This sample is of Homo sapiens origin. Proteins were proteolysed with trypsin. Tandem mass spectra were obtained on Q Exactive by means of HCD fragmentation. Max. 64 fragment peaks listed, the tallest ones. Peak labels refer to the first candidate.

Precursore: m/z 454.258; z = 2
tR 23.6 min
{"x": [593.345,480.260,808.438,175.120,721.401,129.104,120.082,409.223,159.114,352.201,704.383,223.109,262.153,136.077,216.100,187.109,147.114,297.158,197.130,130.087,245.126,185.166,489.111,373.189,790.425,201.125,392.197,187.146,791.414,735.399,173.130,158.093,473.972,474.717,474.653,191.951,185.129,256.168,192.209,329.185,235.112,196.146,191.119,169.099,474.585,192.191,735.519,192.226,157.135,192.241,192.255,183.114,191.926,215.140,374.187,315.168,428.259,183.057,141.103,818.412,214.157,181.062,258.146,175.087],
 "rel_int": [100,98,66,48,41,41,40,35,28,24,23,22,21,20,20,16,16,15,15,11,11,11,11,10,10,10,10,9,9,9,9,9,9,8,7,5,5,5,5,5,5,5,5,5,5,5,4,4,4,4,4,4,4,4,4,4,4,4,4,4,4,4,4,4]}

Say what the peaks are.
120.082 immonium F, 157.135 internal LA-CO, 158.093 y1-NH3, 159.114 a2, 169.099 b2-H2O, 175.120 y1, 185.129 internal LA, 187.109 b2, 216.100 internal SQ, 245.126 y2-NH3, 262.153 y2, 297.158 b3-H2O, 315.168 b3, 329.185 internal SQL, 352.201 y6-H2O++, 392.197 y3-NH3, 409.223 y3, 428.259 b4, 480.260 y4, 593.345 y5, 704.383 y6-NH3, 721.401 y6, 790.425 y7-H2O, 791.414 y7-NH3, 808.438 y7

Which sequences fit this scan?
VSQLAFSR
Estimated probability: 99%
Could also be: none in contention

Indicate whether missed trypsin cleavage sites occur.
None.

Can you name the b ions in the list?
b2, b3 and b4.